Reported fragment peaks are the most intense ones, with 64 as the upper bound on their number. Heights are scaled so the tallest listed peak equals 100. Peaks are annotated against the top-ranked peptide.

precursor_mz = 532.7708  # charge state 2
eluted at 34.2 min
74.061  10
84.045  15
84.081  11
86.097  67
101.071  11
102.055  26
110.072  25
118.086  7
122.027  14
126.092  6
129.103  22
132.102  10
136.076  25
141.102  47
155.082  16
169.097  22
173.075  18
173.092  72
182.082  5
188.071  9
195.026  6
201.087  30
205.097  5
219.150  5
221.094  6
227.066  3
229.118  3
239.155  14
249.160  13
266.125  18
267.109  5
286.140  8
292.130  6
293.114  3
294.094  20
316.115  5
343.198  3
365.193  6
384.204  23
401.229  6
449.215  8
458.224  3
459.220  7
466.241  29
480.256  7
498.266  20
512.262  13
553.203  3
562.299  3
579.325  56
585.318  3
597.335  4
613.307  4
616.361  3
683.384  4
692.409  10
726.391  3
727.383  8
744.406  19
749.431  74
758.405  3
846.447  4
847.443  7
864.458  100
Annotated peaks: y1 (182.082) | y3 (466.241) | y4 (579.325) | y5 (692.409) | y6 (749.431) | y7 (864.458) | b2 (201.087) | b3 (316.115) | y2-H2O (292.130) | y2-NH3 (293.114) | y3-NH3 (449.215) | y4-NH3 (562.299) | y7-H2O (846.447) | a2 (173.092) | int. DGL (286.140) | immonium E-H2O (84.045) | immonium L/I (86.097) | immonium Q (101.071) | immonium E (102.055) | immonium Y (136.076)
Candidate peptides:
* AEDGLIRQY, almost certain
Mods: none; Monoisotopic mass: 1063.5298 Da; Precursor error: -2.6 ppm; Intensity explained: 54%; Protein match: WD and tetratricopeptide repeats protein 1 (WDTC1, Q8N5D0)

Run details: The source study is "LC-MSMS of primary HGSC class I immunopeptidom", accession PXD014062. The sample is from Homo sapiens. Sample details: material: ovarian tumor tissue; clinical group: high-grade serous ovarian carcinoma; extract: MHC class I immunoprecipitated peptides (W6/32). Protease: none. Instrument used: Q Exactive HF.